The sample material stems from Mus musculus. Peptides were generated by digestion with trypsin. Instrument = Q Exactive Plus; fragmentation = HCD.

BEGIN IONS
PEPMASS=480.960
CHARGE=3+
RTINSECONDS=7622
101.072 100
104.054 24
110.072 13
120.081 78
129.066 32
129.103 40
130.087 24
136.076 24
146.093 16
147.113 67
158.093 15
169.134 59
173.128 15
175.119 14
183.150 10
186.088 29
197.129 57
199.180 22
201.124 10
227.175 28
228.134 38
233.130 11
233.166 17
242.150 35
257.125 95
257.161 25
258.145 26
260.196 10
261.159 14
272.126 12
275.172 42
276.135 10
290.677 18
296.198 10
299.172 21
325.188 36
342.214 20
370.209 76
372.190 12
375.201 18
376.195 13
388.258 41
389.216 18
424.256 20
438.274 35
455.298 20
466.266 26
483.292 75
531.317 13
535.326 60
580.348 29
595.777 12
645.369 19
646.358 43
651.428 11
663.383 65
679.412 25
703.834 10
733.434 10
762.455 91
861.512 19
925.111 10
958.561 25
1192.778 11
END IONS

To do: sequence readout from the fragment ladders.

The neutral mass is 1439.858 Da for the 3+ precursor at m/z 480.960.

The y ladder begins at 19.018 (water plus a proton) and is read from the C-terminus:
y1 147.113: +128.095 = K
y2 275.172: +128.059 = Q
y3 388.258: +113.086 = L/I
y4 535.326: +147.068 = F
y5 663.383: +128.057 = Q
y6 762.455: +99.072 = V
y7 861.512: +99.057 = V
y8 958.561: +97.049 = P
Gap from the last y ion to MH+: 482.30 = a gap, not read here

b-ion ladder, read starting at the N-terminus, from a single proton (1.007):
b? 129.066: +128.059 = a gap (could be Q, or A + G, in either order)
b? 257.125: +128.059 = Q
b? 370.209: +113.084 = L/I
b? 483.292: +113.083 = L/I
b? 580.348: +97.056 = P
b? 679.412: +99.064 = V

That gives [128.059 Da]QLLPVVQFLQK; these steps do not settle the rest. L = Leu or Ile.

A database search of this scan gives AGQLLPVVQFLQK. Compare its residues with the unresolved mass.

Gap 128.059 -> AG (128.059)
Its calculated mass is 1439.850 Da, and the precursor gives 1439.858.

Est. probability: 99%
Matched peaks:
ion	m/z
a2+	101.072
b3+	257.125
y6+	762.455
immonium F	120.081
b4+	370.209
b5+	483.292
y1+	147.113
y5+	663.383
y4+	535.326
internal-PV-CO	169.134
internal-PV	197.129
y5-NH3+	646.358
y2+	275.172
y3+	388.258
y1-H2O+	129.103
internal-VQ	228.134
y11+++	438.274
internal-QL	242.150
b2+	129.066
b6+	580.348
internal-GQ	186.088
internal-LL	227.175
b5-NH3+	466.266
y2-NH3+	258.145
y8+	958.561
y2-H2O+	257.161
b7+	679.412
y1-NH3+	130.087
internal-LL-CO	199.180
internal-GQL	299.172
a4+	342.214
internal-PVVQ	424.256
a5+	455.298
y7+	861.512
internal-VQF	375.201
internal-FL-CO	233.166
internal-GQ-CO	158.093
internal-FL	261.159
internal-QF	276.135
internal-PVV	296.198